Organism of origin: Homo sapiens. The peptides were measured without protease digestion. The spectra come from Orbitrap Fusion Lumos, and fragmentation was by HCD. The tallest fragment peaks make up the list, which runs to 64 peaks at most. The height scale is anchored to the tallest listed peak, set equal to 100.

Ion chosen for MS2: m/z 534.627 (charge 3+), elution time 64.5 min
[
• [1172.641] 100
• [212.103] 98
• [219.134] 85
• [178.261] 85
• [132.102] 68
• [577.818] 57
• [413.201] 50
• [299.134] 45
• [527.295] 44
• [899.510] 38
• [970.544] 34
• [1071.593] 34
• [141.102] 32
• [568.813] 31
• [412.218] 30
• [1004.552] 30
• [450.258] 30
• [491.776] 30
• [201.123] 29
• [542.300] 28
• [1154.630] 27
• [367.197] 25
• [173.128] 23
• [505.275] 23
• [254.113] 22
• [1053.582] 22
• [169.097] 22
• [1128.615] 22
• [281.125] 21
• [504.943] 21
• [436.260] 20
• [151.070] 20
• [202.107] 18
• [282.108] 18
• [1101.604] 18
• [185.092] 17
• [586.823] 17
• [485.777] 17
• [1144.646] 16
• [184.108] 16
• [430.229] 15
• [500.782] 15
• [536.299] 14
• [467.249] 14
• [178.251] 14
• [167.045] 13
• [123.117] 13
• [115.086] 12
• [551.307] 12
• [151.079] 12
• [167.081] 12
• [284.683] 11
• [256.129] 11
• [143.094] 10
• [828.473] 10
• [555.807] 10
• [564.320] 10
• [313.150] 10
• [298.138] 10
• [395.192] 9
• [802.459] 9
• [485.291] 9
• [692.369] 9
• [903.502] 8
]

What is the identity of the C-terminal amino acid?
L/I, leucine or isoleucine.

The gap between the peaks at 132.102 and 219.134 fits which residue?
Difference 87.032, in line with serine (S) (residue mass 87.032).

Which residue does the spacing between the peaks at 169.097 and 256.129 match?
Between the peaks lies a gap of 87.032, matching serine (S), for which the residue mass is 87.032.

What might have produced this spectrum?
APSNLRFLATTPNSL [firm]

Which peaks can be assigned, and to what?
1172.641 = b(11), 212.103 = int PN, 219.134 = y(2), 132.102 = y(1), 577.818 = b(11)-H2O++, 413.201 = y(4)-NH3, 299.134 = int PSN, 527.295 = b(10)-H2O++, 899.510 = b(8), 970.544 = b(9), 1071.593 = b(10), 141.102 = a(2), 412.218 = y(4)-H2O, 450.258 = b(8)++, 201.123 = y(2)-H2O, 1154.630 = b(11)-H2O, 1053.582 = b(10)-H2O, 169.097 = b(2), 281.125 = int PSN-H2O, 1101.604 = y(10)-H2O, 185.092 = int PS, 586.823 = b(11)++, 485.777 = b(9)++, 1144.646 = a(11), 184.108 = int PN-CO, 430.229 = y(4), 536.299 = b(10)++, 551.307 = y(10)-H2O++, 167.081 = int PS-H2O, 256.129 = b(3), 313.150 = int TPN, 692.369 = b(13)++

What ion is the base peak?
m/z 1172.641 represents b(11), namely the first 11 residues (APSNLRFLATT), charge 1+.